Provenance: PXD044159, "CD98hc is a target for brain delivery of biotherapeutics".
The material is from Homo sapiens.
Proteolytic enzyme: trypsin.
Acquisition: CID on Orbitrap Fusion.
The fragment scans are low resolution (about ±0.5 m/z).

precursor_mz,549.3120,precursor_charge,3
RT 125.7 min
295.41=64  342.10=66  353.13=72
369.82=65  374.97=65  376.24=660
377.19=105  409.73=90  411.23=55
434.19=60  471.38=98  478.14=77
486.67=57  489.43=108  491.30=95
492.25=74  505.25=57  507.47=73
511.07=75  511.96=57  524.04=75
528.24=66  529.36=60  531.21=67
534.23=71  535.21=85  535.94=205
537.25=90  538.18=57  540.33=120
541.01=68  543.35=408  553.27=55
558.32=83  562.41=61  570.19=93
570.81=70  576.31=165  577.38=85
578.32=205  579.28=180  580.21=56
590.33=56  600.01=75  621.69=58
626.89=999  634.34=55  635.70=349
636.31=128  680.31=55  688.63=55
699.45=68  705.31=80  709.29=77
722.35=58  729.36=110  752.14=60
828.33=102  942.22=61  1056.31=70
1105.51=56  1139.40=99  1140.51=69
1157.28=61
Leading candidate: TQEQLEVLESLK(tmt) (confidence 99%)
PTMs: a TMT 6/10/11-plex tag on K12 | Precursor error: +0.3 ppm | Intensity explained: 52% | Bonds covered: 7 of 11 | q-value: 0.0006 | Protein: Huntingtin-interacting protein 1 (HIP1, O00291) | Protein's organism: Homo sapiens | Precursor neutral mass: 1644.914 Da | Order not fixed by the main ion series: T1-L5
Assigned peaks: 342.10 [b3-NH3]; 376.24 [y1]; 377.19 [y1 13C]; 409.73 [y5²⁺]; 471.38 [b8²⁺ or y2-H2O]; 489.43 [y2]; 524.04 [y7²⁺]; 535.94 [b9²⁺]; 543.35 [p-H2O³⁺]; 558.32 [y3-H2O]; 570.19 [b10-H2O²⁺]; 576.31 [y3]; 626.89 [b11-H2O²⁺]; 635.70 [b11²⁺]; 705.31 [y4]; 729.36 [b6]; 828.33 [b7]